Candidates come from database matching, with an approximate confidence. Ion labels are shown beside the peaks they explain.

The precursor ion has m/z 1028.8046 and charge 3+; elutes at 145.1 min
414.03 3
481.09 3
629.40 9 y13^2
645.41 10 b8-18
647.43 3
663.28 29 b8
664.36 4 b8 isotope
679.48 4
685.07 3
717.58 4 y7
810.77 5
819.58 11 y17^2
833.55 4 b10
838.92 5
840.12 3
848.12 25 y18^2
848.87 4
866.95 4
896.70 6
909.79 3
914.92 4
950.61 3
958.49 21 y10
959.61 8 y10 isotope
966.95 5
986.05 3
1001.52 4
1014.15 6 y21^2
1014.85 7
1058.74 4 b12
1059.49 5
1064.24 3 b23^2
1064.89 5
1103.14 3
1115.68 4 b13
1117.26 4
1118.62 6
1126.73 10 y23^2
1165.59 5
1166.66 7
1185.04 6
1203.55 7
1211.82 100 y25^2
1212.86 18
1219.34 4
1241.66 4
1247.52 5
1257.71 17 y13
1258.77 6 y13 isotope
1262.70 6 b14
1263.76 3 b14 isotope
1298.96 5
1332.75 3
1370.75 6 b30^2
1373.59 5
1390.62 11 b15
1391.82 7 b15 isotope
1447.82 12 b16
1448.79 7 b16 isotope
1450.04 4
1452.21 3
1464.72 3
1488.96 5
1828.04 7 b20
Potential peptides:
  GLP[Oxidation]GPPGAP[Oxidation]GPQGFQGPPGEP[Oxidation]GEP[Oxidation]GASGPMGP[Oxidation]R (prob. 0.10)
  GLPGPP[Oxidation]GAP[Oxidation]GPQGFQGPPGEP[Oxidation]GEP[Oxidation]GASGPMGP[Oxidation]R (prob. 0.10)
  GLP[Oxidation]GPPGAP[Oxidation]GPQGFQGPPGEP[Oxidation]GEP[Oxidation]GASGPM[Oxidation]GPR (prob. 0.05)
  GLP[Oxidation]GPPGAP[Oxidation]GPQGFQGPPGEP[Oxidation]GEP[Oxidation]GASGP[Oxidation]MGPR (prob. 0.05)
The fragments leave the site open.
Measured neutral mass: 3083.392 Da

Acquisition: Triton X-100 decellularization, freeze-drying; urea/ProteaseMAX solubilization, DTT/chloroacetamide, trypsin/LysC digestion, C18 SPE cleanup; nanoLC (PepMap C18) on LTQ-Orbitrap Elite, data-dependent MS/MS. Conditions of this sample: organism: Homo sapiens; material: decellularized breast tissue extracellular matrix; method: nanoLC-MS/MS, LTQ-Orbitrap Elite. The peptides come from proteins digested with trypsin. Fragmentation was done with CID. Low-resolution MS/MS; allow 0.5 m/z on fragment masses.